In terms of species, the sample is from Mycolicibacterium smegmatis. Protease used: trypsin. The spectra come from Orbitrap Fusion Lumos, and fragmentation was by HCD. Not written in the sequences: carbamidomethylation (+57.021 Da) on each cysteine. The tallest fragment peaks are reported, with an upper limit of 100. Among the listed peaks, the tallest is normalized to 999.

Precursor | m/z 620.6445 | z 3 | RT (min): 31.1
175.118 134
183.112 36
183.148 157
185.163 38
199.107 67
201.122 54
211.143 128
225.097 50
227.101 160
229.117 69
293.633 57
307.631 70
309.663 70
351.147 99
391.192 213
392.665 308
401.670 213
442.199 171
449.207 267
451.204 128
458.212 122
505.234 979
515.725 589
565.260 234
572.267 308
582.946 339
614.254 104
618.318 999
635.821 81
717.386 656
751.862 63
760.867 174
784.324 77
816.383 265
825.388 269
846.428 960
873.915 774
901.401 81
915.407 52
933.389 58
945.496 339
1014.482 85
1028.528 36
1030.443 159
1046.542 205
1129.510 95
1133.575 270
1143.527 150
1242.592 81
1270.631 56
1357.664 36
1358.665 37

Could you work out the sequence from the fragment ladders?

The uncharged mass of the precursor at m/z 620.6445 (3+) is 1858.912 Da.

Series: y; read from: C-terminus; start: water plus a proton (19.018):
y1 175.118: +156.100 = R
y3 391.192: +216.074 = a gap that may be D + T, or E + S (this step gives no order)
y4 505.234: +114.042 = N
y5 618.318: +113.084 = L/I
y6 717.386: +99.068 = V
y7 846.428: +129.042 = E
y8 945.496: +99.068 = V
y9 1046.542: +101.046 = T
y10 1133.575: +87.033 = S
y11 1270.631: +137.056 = H
y12 1357.664: +87.033 = S
Gap between the last y ion and the whole peptide (MH+): 502.25 = an unassigned stretch

The b ions, taken from the N-terminus, build up from a proton (1.007):
b2 211.143: +210.136 = a gap that may be L/I + P (this step gives no order)
b? 1014.482: +803.339 = an unassigned stretch
b? 1143.527: +129.045 = E
b? 1242.592: +99.065 = V

The complement of y 1357.664 lies 292.12 from b 211.143: a gap that may be E + Y (this step gives no order)

Putting the steps together: (210.136 Da)(292.12 Da)SHSTVEVLN(216.074 Da)R. This is not a full sequence. L is written for L/I.

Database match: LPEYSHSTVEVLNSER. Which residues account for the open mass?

Gap 210.136 -> LP (210.137)
Gap 292.12 -> EY (292.106)
Gap 216.074 -> SE (216.075)
The peptide's calculated mass is 1858.906 Da.

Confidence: very strong
Fragment ions:
175.118 → y1
183.112 → int(TV-H2O)
183.148 → a2
199.107 → int(PE-CO)
201.122 → int(TV)
211.143 → b2
225.097 → int(SH)
227.101 → int(PE)
229.117 → int(VE)
309.663 → y5^2+
391.192 → y3
449.207 → b8-H2O^2+
458.212 → b8^2+
505.234 → y4
572.267 → b10^2+
582.946 → y15^3+
614.254 → int(PEYSH)
618.318 → y5
635.821 → y11^2+
717.386 → y6
751.862 → y13-H2O^2+
760.867 → y13^2+
816.383 → y14-H2O^2+
825.388 → y14^2+
846.428 → y7
873.915 → y15^2+
945.496 → y8
1014.482 → b9
1028.528 → y9-H2O
1046.542 → y9
1133.575 → y10
1143.527 → b10
1242.592 → b11
1270.631 → y11
1357.664 → y12
1358.665 → y12 isotope